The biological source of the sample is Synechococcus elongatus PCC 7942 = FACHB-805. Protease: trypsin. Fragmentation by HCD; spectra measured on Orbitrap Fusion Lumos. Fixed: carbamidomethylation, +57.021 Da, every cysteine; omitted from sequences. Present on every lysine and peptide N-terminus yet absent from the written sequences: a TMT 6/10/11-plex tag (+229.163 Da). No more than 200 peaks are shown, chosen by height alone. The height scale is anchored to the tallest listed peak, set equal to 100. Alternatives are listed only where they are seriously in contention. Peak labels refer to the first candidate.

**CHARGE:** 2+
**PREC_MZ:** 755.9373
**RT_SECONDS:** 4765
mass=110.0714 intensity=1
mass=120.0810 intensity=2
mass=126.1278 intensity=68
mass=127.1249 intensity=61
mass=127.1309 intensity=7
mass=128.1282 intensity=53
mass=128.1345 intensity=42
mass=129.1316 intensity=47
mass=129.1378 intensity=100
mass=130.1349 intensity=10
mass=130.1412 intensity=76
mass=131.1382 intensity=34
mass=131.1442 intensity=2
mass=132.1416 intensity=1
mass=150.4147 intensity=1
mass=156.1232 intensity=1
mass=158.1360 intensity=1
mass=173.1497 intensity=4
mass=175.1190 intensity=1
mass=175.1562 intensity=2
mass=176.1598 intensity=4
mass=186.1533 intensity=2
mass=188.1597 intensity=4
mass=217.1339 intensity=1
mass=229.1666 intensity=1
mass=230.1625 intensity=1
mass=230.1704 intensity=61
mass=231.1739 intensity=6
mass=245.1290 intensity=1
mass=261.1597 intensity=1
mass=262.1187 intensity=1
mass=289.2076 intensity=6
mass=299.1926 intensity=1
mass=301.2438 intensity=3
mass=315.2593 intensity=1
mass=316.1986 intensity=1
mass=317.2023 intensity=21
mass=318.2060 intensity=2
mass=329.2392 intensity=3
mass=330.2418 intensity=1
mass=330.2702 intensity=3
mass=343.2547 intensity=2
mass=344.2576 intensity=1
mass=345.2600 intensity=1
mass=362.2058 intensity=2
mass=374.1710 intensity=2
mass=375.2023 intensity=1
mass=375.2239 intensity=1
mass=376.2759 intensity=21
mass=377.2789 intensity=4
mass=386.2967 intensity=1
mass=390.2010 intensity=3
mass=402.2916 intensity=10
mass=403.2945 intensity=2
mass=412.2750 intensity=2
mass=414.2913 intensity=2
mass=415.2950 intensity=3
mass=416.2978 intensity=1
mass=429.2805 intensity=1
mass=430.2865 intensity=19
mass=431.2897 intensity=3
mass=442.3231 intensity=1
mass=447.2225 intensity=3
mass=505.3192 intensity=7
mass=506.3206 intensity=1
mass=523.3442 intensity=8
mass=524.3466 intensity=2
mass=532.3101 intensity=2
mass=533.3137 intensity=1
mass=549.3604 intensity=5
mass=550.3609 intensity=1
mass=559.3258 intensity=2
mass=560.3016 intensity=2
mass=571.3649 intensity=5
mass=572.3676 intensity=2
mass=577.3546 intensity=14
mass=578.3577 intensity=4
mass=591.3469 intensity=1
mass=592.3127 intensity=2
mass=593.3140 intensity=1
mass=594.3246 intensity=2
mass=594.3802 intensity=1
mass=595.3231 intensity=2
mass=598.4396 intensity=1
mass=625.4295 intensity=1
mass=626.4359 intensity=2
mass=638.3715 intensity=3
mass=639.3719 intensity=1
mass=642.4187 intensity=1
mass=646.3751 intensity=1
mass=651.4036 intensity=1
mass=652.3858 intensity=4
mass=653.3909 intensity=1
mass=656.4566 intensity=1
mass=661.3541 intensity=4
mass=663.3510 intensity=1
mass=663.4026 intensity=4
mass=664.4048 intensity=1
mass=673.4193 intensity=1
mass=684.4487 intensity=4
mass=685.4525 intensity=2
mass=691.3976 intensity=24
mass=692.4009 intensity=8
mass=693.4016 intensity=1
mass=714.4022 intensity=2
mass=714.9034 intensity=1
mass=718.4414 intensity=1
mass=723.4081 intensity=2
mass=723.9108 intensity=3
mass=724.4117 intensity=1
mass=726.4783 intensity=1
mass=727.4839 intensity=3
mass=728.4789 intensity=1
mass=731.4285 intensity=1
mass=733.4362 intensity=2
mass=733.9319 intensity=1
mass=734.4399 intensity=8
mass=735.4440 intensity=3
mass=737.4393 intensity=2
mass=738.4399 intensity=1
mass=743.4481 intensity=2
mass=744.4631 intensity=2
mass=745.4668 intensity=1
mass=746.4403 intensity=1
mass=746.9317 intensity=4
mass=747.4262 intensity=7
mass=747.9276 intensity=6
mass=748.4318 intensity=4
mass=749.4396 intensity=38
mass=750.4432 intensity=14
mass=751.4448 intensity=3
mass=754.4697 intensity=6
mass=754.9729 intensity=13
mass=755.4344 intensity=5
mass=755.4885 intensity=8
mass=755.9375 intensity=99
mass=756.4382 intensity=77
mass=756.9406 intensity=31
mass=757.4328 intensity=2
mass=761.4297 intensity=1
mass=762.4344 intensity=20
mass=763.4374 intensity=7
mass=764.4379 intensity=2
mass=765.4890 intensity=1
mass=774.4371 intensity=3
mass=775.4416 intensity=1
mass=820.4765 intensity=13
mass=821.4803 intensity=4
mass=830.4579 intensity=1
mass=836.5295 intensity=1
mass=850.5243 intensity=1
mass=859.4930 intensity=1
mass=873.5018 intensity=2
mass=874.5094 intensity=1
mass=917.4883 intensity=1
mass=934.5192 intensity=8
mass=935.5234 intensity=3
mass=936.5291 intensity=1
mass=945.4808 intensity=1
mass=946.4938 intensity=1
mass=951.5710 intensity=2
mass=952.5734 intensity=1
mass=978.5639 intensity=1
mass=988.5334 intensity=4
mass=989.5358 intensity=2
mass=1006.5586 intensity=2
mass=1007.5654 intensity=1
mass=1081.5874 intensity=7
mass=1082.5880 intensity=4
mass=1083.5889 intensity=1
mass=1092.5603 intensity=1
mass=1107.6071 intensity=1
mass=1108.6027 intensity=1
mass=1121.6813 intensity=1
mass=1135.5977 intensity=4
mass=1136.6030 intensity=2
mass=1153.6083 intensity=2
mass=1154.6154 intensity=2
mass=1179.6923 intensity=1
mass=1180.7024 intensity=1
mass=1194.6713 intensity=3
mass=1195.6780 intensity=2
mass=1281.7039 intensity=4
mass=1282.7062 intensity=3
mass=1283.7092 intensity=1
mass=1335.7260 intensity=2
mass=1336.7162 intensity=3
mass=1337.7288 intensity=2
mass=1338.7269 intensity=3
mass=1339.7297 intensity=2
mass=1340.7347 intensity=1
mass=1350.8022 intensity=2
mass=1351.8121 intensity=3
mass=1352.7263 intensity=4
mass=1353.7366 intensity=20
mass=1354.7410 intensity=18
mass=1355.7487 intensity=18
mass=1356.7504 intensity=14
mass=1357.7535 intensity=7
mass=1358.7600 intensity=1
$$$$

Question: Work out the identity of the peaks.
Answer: 120.0810 -> immonium F, 126.1278 -> reporter, 127.1249 -> reporter, 127.1309 -> reporter, 128.1282 -> reporter, 128.1345 -> reporter, 129.1316 -> reporter, 129.1378 -> reporter, 130.1349 -> reporter, 130.1412 -> reporter, 131.1382 -> reporter, 131.1442 -> reporter, 132.1416 -> reporter 13C, 217.1339 -> internal PF-CO, 230.1704 -> intact tag, 231.1739 -> intact tag 13C, 245.1290 -> internal PF, 261.1597 -> internal LF, 262.1187 -> internal FN, 289.2076 -> a1, 317.2023 -> b1, 318.2060 -> b1 13C, 374.1710 -> internal PFE, 375.2023 -> internal LFN, 375.2239 -> y4++, 376.2759 -> y1, 377.2789 -> y1 13C, 402.2916 -> a2, 403.2945 -> a2 13C, 412.2750 -> b2-H2O, 430.2865 -> b2, 431.2897 -> b2 13C, 505.3192 -> y2, 506.3206 -> y2 13C, 549.3604 -> a3, 550.3609 -> a3 13C, 577.3546 -> b3, 578.3577 -> b3 13C, 652.3858 -> y3, 653.3909 -> y3 13C, 663.4026 -> a4, 664.4048 -> a4 13C, 691.3976 -> b4, 692.4009 -> b4 13C, 693.4016 -> b4 13C2, 731.4285 -> y4-H2O, 734.4399 -> a5, 735.4440 -> a5 13C, 746.9317 -> p-H2O++, 747.4262 -> p-NH3++, 747.9276 -> p-NH3++ 13C, 748.4318 -> p-NH3++ 13C2, 749.4396 -> y4, 750.4432 -> y4 13C, 751.4448 -> y4 13C2, 755.9375 -> p++, 756.4382 -> p++ 13C, 756.9406 -> p++ 13C2, 757.4328 -> p++ 13C3, 762.4344 -> b5, 763.4374 -> b5 13C, 764.4379 -> b5 13C2, 820.4765 -> y5, 821.4803 -> y5 13C, 859.4930 -> b6, 917.4883 -> y6-NH3, 934.5192 -> y6, 935.5234 -> y6 13C, 936.5291 -> y6 13C2, 978.5639 -> a7, 1006.5586 -> b7, 1007.5654 -> b7 13C, 1081.5874 -> y7, 1082.5880 -> y7 13C, 1083.5889 -> y7 13C2, 1107.6071 -> a8, 1108.6027 -> a8 13C, 1135.5977 -> b8, 1136.6030 -> b8 13C, 1194.6713 -> y8, 1195.6780 -> y8 13C

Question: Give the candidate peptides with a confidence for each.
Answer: SLFNAPFEK
Confidence: 99%

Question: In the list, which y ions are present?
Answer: y1, y2, y3, y4, y5, y6, y7 and y8.

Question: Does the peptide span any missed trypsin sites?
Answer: Zero missed sites.

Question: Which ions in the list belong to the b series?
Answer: b1, b2, b3, b4, b5, b6, b7 and b8.